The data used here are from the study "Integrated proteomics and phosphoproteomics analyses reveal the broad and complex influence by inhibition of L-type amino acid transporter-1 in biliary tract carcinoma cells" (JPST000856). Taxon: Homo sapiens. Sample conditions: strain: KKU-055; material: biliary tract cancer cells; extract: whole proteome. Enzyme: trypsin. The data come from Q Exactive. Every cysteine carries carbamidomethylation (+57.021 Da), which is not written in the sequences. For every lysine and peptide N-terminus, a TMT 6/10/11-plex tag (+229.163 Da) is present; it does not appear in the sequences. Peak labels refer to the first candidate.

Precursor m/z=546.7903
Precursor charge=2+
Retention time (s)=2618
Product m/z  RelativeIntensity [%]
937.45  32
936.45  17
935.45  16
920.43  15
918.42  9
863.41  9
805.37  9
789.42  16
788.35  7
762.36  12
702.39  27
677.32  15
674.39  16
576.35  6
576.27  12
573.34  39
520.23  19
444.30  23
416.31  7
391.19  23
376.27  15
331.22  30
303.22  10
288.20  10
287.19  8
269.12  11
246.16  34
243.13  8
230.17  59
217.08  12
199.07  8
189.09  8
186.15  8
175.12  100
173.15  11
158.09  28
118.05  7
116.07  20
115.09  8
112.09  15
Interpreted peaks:
* 175.12 = y1
* 230.17 = cleaved tag
* 573.34 = b3
* 331.22 = b1
* 158.09 = y1-NH3
* 702.39 = b4
* 444.30 = b2
* 391.19 = y3
* 520.23 = y4
* 789.42 = b5
* 674.39 = a4
* 112.09 = imm R-NH3
* 217.08 = ES internal
* 762.36 = y6
* 303.22 = a1
* 199.07 = ES-H2O internal
* 243.13 = IE internal
* 189.09 = ES-CO internal
* 416.31 = a2
Best hit: TIEESER (0.99)
PTMs: only the fixed ones | Molecular formula: C42[13C]4H78N11[15N]O18 | Calculated mass: 1091.5662 Da | Explained intensity: 62% | Protein's organism: Homo sapiens | Order taken from the database: none